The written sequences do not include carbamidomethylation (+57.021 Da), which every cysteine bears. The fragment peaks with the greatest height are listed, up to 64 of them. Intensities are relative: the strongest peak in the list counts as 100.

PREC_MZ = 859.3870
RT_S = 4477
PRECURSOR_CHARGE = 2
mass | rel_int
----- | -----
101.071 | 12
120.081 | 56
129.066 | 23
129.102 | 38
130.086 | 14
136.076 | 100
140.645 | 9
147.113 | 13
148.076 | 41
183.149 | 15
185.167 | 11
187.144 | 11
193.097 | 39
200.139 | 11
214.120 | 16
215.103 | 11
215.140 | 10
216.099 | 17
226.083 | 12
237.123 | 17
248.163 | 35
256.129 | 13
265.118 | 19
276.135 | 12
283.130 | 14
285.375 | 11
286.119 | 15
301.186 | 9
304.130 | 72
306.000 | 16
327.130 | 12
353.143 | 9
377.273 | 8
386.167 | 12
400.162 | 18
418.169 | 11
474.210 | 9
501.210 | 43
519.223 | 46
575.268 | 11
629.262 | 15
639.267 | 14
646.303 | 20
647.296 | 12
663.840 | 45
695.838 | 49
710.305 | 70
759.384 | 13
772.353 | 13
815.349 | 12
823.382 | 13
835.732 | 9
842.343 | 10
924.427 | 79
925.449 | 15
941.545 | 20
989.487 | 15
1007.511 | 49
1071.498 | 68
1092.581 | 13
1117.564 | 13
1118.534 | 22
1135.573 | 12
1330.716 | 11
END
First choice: (+27.99)-FQNTQFTIADM(+15.99)ETK - 90%
Modified residues: formylation on the N-terminus and oxidation on M11
Theoretical neutral mass: 1716.7665 Da
Explained intensity: 55%
Bonds covered: 10 of 13
Species: Clostridioides difficile
Identified fragments: [(101.071, "immonium Q"), (120.081, "immonium F"), (129.102, "y1-H2O"), (130.086, "y1-NH3"), (147.113, "y1"), (148.076, "a1"), (187.144, "internal TI-CO"), (215.140, "internal TI"), (216.099, "internal NT"), (248.163, "y2"), (276.135, "a2"), (286.119, "b2-H2O"), (304.130, "b2"), (400.162, "b3-H2O"), (418.169, "b3"), (501.210, "b4-H2O"), (519.223, "b4"), (575.268, "y5-CH4SO"), (629.262, "b5-H2O"), (639.267, "y5"), (646.303, "y6-CH4SO"), (710.305, "y6"), (759.384, "y7-CH4SO"), (823.382, "y7"), (924.427, "y8"), (1007.511, "y9-CH4SO"), (1071.498, "y9")]

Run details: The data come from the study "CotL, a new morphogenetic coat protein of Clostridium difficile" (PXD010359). Organism of origin: Clostridioides difficile 630. Recorded for this sample: strain: 630; material: spores; extract: total spore proteins, urea 8 M. Enzymatic digestion was performed using trypsin. Precursors were fragmented using HCD; instrument: Q Exactive HF.